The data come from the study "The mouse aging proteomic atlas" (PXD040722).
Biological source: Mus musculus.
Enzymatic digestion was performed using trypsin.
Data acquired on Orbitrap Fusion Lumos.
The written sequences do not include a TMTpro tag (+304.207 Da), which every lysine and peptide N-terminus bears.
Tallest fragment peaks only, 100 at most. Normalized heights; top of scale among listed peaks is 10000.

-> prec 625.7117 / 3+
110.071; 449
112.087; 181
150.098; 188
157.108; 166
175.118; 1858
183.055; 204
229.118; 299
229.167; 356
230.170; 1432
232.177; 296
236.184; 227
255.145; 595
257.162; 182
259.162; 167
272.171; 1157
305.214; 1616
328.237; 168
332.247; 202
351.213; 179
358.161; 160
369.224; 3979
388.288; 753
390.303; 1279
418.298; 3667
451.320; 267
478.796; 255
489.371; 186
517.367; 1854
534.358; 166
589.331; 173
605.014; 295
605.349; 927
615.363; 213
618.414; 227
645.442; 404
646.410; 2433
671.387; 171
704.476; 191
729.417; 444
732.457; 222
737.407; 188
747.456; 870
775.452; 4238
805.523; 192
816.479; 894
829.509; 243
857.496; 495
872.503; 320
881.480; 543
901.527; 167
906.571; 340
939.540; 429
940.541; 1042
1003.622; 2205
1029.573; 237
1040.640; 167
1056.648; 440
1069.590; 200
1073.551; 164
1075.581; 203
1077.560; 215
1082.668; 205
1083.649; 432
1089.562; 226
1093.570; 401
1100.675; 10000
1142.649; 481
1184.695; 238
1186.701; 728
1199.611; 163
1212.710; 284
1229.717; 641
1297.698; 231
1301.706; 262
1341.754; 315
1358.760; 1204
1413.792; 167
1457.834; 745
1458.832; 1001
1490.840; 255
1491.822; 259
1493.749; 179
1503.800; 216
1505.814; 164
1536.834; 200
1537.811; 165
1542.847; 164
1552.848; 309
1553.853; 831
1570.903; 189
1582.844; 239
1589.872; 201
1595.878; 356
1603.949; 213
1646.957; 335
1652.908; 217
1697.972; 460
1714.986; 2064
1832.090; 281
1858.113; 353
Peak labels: {"175.12": "y1 +R", "272.17": "y2 +P", "704.48": "y3 +K", "805.52": "y4 +T", "906.57": "y5 +T", "1003.62": "y6 +P", "1100.68": "y7 +P", "1229.72": "y8 +E", "615.36": "y8²⁺", "1358.76": "y9 +E", "1457.83": "y10 +V", "729.42": "y10²⁺", "418.30": "b1 +L", "517.37": "b2 +V", "646.41": "b3 +E", "775.45": "b4 +E", "872.50": "b5 +P", "1603.95": "b9", "157.11": "y1-H2O", "255.15": "y2-NH3", "1082.67": "y7-H2O", "1083.65": "y7-NH3", "390.30": "a1", "489.37": "a2", "618.41": "a3", "747.46": "a4", "229.12": "internal VE", "358.16": "internal VEE", "534.36": "internal TK", "732.46": "internal PTTK", "829.51": "internal PPTTK", "112.09": "imm(R-NH3)", "305.21": "tag ion", "1458.83": "y10 isotope"}
Sequences that fit:
1) LVEEPPTTKPR: 0.99
PTMs: only the fixed ones
Molecular formula: C72[13C]14H145N17[15N]4O24
Calculated mass: 1874.1122 Da
Intensity explained: 59%
Backbone bonds with an ion: 10 of 10
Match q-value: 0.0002
Protein match: Ras-related protein Rab-32 (Rab32, Q9CZE3)
Protein positions: 209-219
Neutral mass: 1874.113 Da